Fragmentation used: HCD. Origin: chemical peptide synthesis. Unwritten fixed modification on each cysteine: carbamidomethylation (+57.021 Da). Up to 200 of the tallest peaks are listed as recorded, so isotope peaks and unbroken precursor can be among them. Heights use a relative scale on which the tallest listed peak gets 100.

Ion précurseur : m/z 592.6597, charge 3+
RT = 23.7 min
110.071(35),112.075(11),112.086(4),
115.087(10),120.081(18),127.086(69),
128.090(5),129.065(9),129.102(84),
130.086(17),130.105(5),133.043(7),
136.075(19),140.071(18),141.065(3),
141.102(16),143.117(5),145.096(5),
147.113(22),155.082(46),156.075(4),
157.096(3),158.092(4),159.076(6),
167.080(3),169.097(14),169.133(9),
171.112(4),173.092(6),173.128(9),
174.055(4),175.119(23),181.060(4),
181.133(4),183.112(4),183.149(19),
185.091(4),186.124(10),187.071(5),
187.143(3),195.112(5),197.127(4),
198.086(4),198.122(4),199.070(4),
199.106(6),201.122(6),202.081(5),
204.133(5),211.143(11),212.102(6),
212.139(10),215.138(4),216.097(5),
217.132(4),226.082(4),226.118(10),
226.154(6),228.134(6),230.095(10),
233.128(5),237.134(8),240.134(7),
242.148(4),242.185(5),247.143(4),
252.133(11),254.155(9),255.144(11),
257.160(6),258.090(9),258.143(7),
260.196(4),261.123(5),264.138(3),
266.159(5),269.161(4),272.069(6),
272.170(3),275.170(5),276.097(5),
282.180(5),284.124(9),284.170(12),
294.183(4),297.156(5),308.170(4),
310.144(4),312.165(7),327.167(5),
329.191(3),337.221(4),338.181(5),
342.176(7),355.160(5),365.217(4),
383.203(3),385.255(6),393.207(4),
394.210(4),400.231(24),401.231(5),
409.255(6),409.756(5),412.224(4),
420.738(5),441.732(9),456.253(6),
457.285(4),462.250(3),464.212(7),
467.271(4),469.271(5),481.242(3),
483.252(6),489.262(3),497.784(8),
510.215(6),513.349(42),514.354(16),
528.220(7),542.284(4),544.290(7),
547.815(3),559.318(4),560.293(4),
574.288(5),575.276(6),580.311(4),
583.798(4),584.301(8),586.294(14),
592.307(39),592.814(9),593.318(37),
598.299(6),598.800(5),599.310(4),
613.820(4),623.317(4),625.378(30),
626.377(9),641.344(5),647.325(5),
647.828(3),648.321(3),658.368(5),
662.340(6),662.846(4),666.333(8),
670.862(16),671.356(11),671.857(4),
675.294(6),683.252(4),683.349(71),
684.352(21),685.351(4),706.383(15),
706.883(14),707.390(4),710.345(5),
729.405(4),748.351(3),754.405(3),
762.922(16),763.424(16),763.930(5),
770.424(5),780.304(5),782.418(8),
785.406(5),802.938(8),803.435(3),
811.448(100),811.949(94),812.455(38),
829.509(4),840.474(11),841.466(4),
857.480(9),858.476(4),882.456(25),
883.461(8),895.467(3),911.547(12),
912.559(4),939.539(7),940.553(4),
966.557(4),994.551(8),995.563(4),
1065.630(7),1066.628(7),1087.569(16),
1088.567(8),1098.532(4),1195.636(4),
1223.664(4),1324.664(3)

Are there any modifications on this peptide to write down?
None to report.

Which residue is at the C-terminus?
Arginine, written R.

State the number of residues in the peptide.
Residue count: 18.

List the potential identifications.
GPPLAPRPAHVPGEAGPR
Chance of being right: 0.99

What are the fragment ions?
811.448 = y16^2+ | 811.949 = y16^2+ 13C | 683.349 = y7 | 127.086 = a2 | 155.082 = b2 | 812.455 = y16^2+ 13C2 | 110.071 = immonium H | 400.231 = y4 | 175.119 = y1 | 684.352 = y7 13C | 183.149 = internal-PL-CO | 762.922 = y15^2+ | 670.862 = y13^2+ | 1087.569 = y11 | 763.424 = y15^2+ 13C | 141.102 = internal-AP-CO | 706.383 = y14^2+ | 586.294 = y6 | 169.097 = internal-AP | 706.883 = y14^2+ 13C | 840.474 = b9-NH3 | 252.133 = b3 | 211.143 = internal-PL | 255.144 = y2-NH3 | 226.118 = internal-AGP | 169.133 = internal-VP-CO | 284.124 = internal-PGE | 129.065 = internal-AG | 782.418 = y8 | 1088.567 = y11 13C | 237.134 = internal-HV | 994.551 = b10 | 497.784 = b10^2+ | 802.938 = y16-NH3^2+ | 312.165 = y3-NH3 | 544.290 = y11^2+ | 342.176 = y7^2+ | 662.340 = y13-NH3^2+ | 159.076 = internal-GE-CO | 355.160 = internal-PGEA | 282.180 = internal-PLA | 195.112 = internal-PP | 401.231 = y4 13C | 763.930 = y15^2+ 13C2 | 128.090 = a2 13C | 420.738 = b9-NH3^2+ | 187.071 = internal-GE | 995.563 = b10 13C | 707.390 = y14^2+ 13C2 | 112.086 = immonium R-NH3 | 337.221 = a4 | 966.557 = a10 | 685.351 = y7 13C2 | 197.127 = internal-VP | 365.217 = b4 | 662.846 = y13-NH3^2+ 13C | 158.092 = y1-NH3 | 308.170 = internal-AHV | 613.820 = y12-NH3^2+ | 329.191 = y3 | 803.435 = y16-NH3^2+ 13C | 754.405 = y15-NH3^2+ | 489.262 = b10-NH3^2+ | 383.203 = y4-NH3 | 272.170 = y2